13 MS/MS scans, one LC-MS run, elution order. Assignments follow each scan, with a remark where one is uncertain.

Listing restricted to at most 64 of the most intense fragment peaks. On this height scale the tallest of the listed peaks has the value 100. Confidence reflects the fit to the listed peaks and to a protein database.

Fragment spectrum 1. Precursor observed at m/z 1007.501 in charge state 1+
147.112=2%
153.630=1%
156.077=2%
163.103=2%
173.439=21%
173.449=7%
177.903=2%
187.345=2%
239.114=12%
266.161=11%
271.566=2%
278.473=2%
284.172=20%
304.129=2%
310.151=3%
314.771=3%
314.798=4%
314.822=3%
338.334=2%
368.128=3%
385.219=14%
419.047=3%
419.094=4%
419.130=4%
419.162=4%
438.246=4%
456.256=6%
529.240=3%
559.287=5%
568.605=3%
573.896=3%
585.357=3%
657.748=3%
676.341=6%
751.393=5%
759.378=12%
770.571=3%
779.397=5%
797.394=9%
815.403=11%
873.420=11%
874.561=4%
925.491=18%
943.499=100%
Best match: ALM[Oxidation]GYATHK (90%)
Modifications: oxidation on M3
Source protein: Interferon alpha-inducible protein 6 (IFI6, P09912)
Protein's organism: Homo sapiens
Annotation: 147.112 y1; 266.161 y2-H2O; 284.172 y2; 385.219 y3; 438.246 y4-H2O; 456.256 y4; 559.287 b6-CH4SO; 676.341 y6; 759.378 y7-CH4SO; 797.394 b8-CH4SO; 943.499 parent-CH4SO

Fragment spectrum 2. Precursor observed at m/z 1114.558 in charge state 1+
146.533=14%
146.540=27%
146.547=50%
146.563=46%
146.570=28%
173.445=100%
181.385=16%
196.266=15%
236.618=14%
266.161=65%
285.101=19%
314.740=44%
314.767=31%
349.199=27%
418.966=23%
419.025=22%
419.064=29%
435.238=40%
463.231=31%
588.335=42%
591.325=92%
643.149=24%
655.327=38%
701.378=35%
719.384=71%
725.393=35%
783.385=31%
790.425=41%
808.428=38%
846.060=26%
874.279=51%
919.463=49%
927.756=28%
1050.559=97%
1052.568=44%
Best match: IEM[Oxidation]HKQAEI (90%)
Modifications: oxidation on M3
Annotation: 463.231 b4-CH4SO; 588.335 y5; 591.325 b5-CH4SO; 655.327 b5; 719.384 b6-CH4SO; 725.393 y6; 783.385 b6; 790.425 b7-CH4SO; 808.428 y7-CH4SO; 919.463 b8-CH4SO; 1050.559 parent-CH4SO

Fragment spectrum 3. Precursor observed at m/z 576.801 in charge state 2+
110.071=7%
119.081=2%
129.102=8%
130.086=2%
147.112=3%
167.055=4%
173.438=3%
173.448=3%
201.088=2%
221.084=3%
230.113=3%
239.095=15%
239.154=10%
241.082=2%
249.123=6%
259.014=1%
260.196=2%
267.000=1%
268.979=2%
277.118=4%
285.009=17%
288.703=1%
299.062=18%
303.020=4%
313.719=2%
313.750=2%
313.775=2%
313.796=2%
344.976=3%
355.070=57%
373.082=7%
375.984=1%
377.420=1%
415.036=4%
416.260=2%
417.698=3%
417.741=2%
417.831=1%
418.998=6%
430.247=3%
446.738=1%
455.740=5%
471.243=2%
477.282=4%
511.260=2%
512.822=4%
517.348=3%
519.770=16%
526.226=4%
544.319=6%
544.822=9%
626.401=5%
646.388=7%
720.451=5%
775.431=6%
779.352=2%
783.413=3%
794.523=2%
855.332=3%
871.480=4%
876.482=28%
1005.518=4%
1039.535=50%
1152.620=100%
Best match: FETEETRKI (90%)
Modifications: none
Source protein: Lysine--tRNA ligase (KARS1, Q15046)
Protein's organism: Homo sapiens
Annotation: 249.123 a2; 260.196 y2; 277.118 b2; 511.260 b8++; 517.348 y4; 646.388 y5; 775.431 y6; 876.482 y7; 1005.518 y8

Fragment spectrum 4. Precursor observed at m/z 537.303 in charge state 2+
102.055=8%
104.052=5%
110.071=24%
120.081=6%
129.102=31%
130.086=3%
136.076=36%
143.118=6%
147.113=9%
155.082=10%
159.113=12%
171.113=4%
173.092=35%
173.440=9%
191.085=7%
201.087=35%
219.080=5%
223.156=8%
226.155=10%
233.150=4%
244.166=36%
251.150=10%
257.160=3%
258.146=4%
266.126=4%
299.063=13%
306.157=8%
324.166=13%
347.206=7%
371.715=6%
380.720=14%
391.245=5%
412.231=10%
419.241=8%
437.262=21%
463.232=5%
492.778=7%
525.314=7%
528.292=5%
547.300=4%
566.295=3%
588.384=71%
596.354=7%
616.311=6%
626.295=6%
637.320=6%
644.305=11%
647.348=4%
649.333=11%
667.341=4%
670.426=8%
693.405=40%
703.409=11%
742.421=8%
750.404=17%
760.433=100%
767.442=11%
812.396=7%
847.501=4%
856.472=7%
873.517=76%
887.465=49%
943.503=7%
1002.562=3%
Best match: AELGDARKTL (99%)
Modifications: none
Source protein: Prelamin-A/C (LMNA, P02545)
Protein's organism: Homo sapiens
Annotation: 102.055 Imm-E; 143.118 internal-LG-CO; 171.113 internal-LG; 173.092 a2; 201.087 b2; 233.150 y2; 371.715 y7-H2O++; 380.720 y7++; 437.262 y8++; 492.778 y9-H2O++; 528.292 parent-H2O++; 588.384 y5; 703.409 y6; 742.421 y7-H2O; 760.433 y7; 873.517 y8; 1002.562 y9
Probable second peptide in the scan: MSYPALHQK [z=2] - 147.113 y1; 219.080 b2; 412.231 y3; 525.314 y4; 596.354 y5; 693.405 y6; 856.472 y7; 943.503 y8

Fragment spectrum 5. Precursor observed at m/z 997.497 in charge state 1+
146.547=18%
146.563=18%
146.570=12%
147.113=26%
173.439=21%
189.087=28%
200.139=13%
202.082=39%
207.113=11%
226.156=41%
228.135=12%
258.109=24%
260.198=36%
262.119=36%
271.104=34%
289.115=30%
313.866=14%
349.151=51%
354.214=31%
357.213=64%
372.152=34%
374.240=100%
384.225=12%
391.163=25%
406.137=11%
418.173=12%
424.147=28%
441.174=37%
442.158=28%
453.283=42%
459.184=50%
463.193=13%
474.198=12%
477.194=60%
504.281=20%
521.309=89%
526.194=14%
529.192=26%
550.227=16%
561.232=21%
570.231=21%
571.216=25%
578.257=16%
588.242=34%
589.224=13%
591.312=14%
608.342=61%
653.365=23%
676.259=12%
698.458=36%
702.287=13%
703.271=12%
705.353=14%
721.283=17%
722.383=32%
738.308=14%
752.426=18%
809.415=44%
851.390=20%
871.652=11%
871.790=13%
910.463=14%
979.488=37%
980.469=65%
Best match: STSNSFNLK (99%)
Modifications: none
Source protein: Protein mono-ADP-ribosyltransferase PARP14 (PARP14, Q460N5)
Protein's organism: Homo sapiens
Annotation: 147.113 y1; 189.087 b2; 200.139 internal-NL-CO; 202.082 internal-SN; 228.135 internal-NL; 260.198 y2; 262.119 internal-FN; 271.104 internal-SNS-H2O; 289.115 internal-SNS; 349.151 internal-NSF; 372.152 b4-H2O; 374.240 y3; 459.184 b5-H2O; 463.193 internal-NSFN; 477.194 b5; 504.281 y4-NH3; 521.309 y4; 591.312 y5-NH3; 608.342 y5; 705.353 y6-NH3; 721.283 b7-NH3; 722.383 y6; 738.308 b7; 809.415 y7; 851.390 b8; 910.463 y8; 979.488 parent-H2O; 980.469 parent-NH3

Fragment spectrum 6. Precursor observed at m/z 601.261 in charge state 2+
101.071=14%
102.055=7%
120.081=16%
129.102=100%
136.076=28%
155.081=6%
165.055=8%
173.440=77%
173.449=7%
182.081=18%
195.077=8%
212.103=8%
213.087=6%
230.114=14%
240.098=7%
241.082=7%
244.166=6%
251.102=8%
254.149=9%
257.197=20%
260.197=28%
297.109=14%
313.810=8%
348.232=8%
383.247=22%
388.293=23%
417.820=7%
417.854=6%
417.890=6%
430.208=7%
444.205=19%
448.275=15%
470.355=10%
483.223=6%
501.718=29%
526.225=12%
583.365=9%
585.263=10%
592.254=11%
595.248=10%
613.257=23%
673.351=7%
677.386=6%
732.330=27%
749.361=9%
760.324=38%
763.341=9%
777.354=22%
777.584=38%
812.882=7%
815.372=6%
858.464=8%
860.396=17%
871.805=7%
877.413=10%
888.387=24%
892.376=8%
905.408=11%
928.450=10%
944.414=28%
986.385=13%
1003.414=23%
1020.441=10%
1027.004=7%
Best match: QEERSFQDY (99%)
Modifications: none
Source protein: Guanine nucleotide-binding protein-like 1 (GNL1, P36915)
Protein's organism: Homo sapiens
Annotation: 101.071 a1; 102.055 Imm-E; 120.081 Imm-F; 136.076 Imm-Y; 182.081 y1; 230.114 a2; 240.098 b2-H2O; 241.082 b2-NH3; 297.109 y2; 444.205 b7-H2O++; 501.718 b8-H2O++; 526.225 b4-NH3; 592.254 parent-H2O++; 613.257 b5-NH3; 749.361 a6; 760.324 b6-NH3; 777.354 b6; 815.372 y6; 877.413 a7; 888.387 b7-NH3; 905.408 b7; 944.414 y7; 1003.414 b8-NH3; 1020.441 b8

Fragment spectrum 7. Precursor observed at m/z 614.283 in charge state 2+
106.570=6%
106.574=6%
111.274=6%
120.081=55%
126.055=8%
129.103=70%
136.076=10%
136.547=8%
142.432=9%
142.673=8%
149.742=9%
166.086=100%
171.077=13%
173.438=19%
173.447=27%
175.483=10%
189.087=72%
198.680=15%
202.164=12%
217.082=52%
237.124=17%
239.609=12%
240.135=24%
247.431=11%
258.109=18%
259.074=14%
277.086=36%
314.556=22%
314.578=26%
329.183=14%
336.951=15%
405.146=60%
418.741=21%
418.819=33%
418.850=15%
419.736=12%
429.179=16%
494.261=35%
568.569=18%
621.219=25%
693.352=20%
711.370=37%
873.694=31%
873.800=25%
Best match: SEM[Oxidation]EQLKEAF (99%)
Modifications: oxidation on M3
Source protein: Protein bicaudal D homolog 2 (BICD2, Q8TD16)
Protein's organism: Homo sapiens
Annotation: 120.081 Imm-F; 166.086 y1; 189.087 a2; 217.082 b2; 237.124 y2; 329.183 internal-KEA; 405.146 internal-M[Oxidation]EQ; 494.261 y4; 621.219 b5

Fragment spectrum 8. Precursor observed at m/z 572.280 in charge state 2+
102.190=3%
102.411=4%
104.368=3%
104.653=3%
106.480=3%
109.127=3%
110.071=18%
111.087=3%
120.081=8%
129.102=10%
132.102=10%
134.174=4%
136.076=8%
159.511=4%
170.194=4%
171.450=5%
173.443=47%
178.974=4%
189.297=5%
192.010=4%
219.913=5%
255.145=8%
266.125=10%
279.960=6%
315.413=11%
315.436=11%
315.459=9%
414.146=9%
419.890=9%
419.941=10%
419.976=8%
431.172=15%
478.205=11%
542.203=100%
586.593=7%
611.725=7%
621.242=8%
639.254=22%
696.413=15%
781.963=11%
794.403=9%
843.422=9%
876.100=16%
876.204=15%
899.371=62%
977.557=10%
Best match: M[Oxidation]EHQPPYII (99%)
Modifications: oxidation on M1
Source protein: Vam6/Vps39-like protein (VPS39, Q96JC1)
Protein's organism: Homo sapiens
Annotation: 110.071 Imm-H; 132.102 y1; 136.076 Imm-Y; 266.125 internal-HQ; 414.146 b3; 478.205 b4-CH4SO; 542.203 b4; 621.242 b5-H2O; 639.254 b5; 899.371 b7

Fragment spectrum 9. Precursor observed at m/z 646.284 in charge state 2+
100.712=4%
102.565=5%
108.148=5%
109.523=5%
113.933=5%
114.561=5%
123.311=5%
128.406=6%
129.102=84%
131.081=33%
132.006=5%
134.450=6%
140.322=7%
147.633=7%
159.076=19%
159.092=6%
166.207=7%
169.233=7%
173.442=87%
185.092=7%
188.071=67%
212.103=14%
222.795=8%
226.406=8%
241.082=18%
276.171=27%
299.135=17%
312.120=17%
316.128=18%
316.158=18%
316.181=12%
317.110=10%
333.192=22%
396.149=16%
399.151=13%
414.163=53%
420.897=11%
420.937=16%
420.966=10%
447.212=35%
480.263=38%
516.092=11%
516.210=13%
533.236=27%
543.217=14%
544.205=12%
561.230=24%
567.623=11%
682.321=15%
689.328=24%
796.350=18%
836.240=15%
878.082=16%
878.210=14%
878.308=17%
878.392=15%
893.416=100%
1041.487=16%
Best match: [Gln->pyro-Glu]-QEASPNSDFKW (99%)
Modifications: cyclisation to pyroglutamate on the N-terminus
Source protein: G-protein coupled receptor-associated sorting protein 1 (GPRASP1, Q5JY77)
Protein's organism: Homo sapiens
Annotation: 159.092 Imm-W; 241.082 b2; 299.135 internal-SPN; 312.120 b3; 317.110 internal-NSD; 333.192 y2; 399.151 b4; 414.163 internal-PNSD; 447.212 y7++; 480.263 y3; 561.230 internal-PNSDF; 682.321 y5; 689.328 internal-PNSDFK; 893.416 y7

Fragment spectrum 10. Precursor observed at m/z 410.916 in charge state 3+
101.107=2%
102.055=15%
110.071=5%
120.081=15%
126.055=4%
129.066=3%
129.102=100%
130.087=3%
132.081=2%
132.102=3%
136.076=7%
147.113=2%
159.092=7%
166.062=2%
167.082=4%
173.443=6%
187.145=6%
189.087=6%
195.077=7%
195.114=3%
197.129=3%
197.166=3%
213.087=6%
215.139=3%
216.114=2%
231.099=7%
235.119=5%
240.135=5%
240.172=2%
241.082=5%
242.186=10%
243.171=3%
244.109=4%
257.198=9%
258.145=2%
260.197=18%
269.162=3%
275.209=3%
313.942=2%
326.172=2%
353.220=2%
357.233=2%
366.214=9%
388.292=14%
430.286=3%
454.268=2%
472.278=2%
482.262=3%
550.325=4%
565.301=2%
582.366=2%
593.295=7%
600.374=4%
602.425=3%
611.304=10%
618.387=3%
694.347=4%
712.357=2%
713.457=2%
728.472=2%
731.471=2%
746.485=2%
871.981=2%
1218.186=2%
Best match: none found

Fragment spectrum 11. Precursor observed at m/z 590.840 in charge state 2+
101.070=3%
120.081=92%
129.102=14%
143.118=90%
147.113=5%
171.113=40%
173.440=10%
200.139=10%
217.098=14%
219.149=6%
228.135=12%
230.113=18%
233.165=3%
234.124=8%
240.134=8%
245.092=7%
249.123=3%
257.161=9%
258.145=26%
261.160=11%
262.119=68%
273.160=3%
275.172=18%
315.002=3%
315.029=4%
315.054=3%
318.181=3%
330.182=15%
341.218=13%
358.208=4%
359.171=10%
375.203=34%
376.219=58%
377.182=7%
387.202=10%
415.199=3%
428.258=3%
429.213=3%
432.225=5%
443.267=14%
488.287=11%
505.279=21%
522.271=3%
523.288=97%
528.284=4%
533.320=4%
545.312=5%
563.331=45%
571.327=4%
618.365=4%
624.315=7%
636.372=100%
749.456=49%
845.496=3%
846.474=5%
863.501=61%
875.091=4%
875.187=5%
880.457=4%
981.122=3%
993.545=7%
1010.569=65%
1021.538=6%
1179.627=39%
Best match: AVFNIIFTQK (99%)
Modifications: none
Source protein: Kinesin-like protein KIF1A (KIF1A, Q12756)
Protein's organism: Homo sapiens
Annotation: 101.070 Imm-Q; 120.081 Imm-F; 129.102 y1-H2O; 143.118 a2; 147.113 y1; 171.113 b2; 200.139 internal-NI-CO; 228.135 internal-NI; 230.113 internal-TQ; 233.165 internal-IF-CO; 234.124 internal-FN-CO; 249.123 internal-FT; 257.161 y2-H2O; 258.145 y2-NH3; 261.160 internal-IF; 262.119 internal-FN; 275.172 y2; 318.181 b3; 341.218 internal-NII; 358.208 y3-H2O; 359.171 internal-FTQ-H2O; 375.203 internal-FNI; 376.219 y3; 377.182 internal-FTQ; 415.199 b4-NH3; 432.225 b4; 488.287 internal-FNII; 505.279 y4-H2O; 523.288 y4; 528.284 b5-NH3; 545.312 b5; 618.365 y5-H2O; 636.372 y5; 749.456 y6; 845.496 y7-H2O; 846.474 y7-NH3; 863.501 y7; 993.545 y8-NH3; 1010.569 y8

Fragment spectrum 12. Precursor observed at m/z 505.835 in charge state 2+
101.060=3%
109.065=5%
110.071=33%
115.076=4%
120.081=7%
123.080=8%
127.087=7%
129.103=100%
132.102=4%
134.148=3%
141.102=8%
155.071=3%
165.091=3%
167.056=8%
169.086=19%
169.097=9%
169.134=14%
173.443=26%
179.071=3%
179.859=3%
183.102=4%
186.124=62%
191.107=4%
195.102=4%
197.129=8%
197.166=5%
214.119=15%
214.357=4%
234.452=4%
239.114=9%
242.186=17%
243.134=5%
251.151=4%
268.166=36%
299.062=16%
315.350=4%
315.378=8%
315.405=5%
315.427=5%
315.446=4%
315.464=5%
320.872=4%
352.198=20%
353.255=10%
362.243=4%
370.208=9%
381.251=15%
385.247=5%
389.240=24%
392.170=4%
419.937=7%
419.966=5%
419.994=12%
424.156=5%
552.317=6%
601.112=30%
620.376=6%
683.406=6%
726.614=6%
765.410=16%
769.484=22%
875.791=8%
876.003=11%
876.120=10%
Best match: KIPVAIKEL (70%)
Annotation: 132.102 y1; 242.186 b2; 243.134 y2-H2O; 385.247 y7++; 389.240 y3; 769.484 y7

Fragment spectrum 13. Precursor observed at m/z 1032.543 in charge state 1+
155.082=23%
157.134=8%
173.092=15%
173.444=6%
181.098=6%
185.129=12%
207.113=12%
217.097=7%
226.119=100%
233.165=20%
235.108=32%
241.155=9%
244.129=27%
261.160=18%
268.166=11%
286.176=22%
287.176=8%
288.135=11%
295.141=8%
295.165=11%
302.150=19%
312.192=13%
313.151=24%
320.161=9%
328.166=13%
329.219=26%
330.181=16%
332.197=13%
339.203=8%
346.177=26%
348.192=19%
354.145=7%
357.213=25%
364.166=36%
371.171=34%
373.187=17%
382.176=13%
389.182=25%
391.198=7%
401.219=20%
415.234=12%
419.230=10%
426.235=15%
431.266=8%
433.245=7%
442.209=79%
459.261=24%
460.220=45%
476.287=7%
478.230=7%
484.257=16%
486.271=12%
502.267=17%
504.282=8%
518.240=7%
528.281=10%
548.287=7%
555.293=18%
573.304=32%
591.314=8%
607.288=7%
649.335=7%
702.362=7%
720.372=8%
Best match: ATALFSFLY (90%)
Modifications: none
Source protein: E3 ubiquitin-protein ligase HUWE1 (HUWE1, Q7Z6Z7)
Protein's organism: Homo sapiens
Annotation: 173.092 b2; 244.129 b3; 295.165 y2; 329.219 a4; 339.203 b4-H2O; 357.213 b4; 476.287 a5; 486.271 b5-H2O; 504.282 b5; 573.304 b6-H2O; 591.314 b6; 720.372 b7-H2O

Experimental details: Sample source (organism): Homo sapiens. Cryomilled cells lysed in IGEPAL buffer; HLA-I complexes captured with W6/32 antibody, eluted with 10% acetic acid, RP-HPLC fractionated into 48 fractions concatenated to 10; nanoLC C18 Orbitrap Fusion DDA, HCD, no enzyme. Enzyme field: none; sample not digested. The measurements were made on Orbitrap Fusion.